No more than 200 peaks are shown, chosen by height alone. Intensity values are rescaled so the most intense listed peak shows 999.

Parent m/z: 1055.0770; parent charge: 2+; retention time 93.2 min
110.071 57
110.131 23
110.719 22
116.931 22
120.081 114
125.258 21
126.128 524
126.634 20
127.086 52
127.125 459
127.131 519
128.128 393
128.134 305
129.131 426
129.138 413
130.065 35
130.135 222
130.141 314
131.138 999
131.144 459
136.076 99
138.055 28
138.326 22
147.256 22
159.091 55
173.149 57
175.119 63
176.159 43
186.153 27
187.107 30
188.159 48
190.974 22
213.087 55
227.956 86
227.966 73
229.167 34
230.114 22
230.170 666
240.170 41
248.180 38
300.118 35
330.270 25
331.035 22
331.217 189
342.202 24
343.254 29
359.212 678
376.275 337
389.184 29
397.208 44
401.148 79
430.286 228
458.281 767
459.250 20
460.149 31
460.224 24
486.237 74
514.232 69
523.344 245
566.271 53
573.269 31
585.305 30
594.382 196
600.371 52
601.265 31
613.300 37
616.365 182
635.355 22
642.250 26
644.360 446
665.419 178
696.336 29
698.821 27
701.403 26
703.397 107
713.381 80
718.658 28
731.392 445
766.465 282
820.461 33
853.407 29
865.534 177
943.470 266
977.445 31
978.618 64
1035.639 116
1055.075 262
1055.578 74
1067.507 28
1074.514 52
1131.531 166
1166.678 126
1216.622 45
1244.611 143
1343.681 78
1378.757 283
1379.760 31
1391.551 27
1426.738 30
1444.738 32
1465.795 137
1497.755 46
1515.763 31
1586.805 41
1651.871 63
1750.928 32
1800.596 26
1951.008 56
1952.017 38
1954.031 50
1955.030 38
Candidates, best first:
* [+229.1629]-EVWSPDMGLVTAAFK[+229.1629] (very strong, 99%)
PTMs: a TMT 6/10/11-plex tag on the N-terminus and a TMT 6/10/11-plex tag on K15 | Calculated mass: 2108.1382 Da | Matched intensity: 86% | Bonds covered: 13 of 14 | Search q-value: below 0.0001 | Observed mass: 2108.139 Da
Peaks accounted for: 376.275 = y(1), 523.344 = y(2), 594.382 = y(3), 665.419 = y(4), 766.465 = y(5), 865.534 = y(6), 978.618 = y(7), 1035.639 = y(8), 1166.678 = y(9), 1378.757 = y(11), 1465.795 = y(12), 1651.871 = y(13), 1750.928 = y(14), 359.212 = b(1), 458.281 = b(2), 644.360 = b(3), 731.392 = b(4), 943.470 = b(6), 1074.514 = b(7), 1131.531 = b(8), 1244.611 = b(9), 1343.681 = b(10), 1444.738 = b(11), 1515.763 = b(12), 1586.805 = b(13), 713.381 = b(4)-18, 1497.755 = b(12)-18, 331.217 = a(1), 430.286 = a(2), 616.365 = a(3), 703.397 = a(4), 1216.622 = a(9), 1055.075 = precursor^2, 213.087 = internal-PD, 300.118 = internal-SPD, 401.148 = internal-PDMG, 514.232 = internal-PDMGL, 613.300 = internal-PDMGLV, 120.081 = F immonium, 159.091 = W immonium, 230.170 = tag ion, 126.128 = tag reporter, 127.125 = tag reporter, 127.131 = tag reporter, 128.128 = tag reporter, 128.134 = tag reporter, 129.131 = tag reporter, 129.138 = tag reporter, 130.135 = tag reporter, 130.141 = tag reporter, 131.138 = tag reporter, 131.144 = tag reporter, 1055.578 = precursor^2 isotope, 1379.760 = y(11) isotope

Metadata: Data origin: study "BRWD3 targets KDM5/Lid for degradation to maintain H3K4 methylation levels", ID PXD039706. The sample material stems from Drosophila melanogaster. Experimental condition: material: embryos; time: 18-24 h after egg laying; extract: anti-HA immunoprecipitation; mixed conditions: BRWD3-HA IP and Oregon-R control IP, 3 replicates each. Proteolysis was carried out with trypsin. The mass spectrometer used was Orbitrap Fusion, with HCD as the fragmentation method.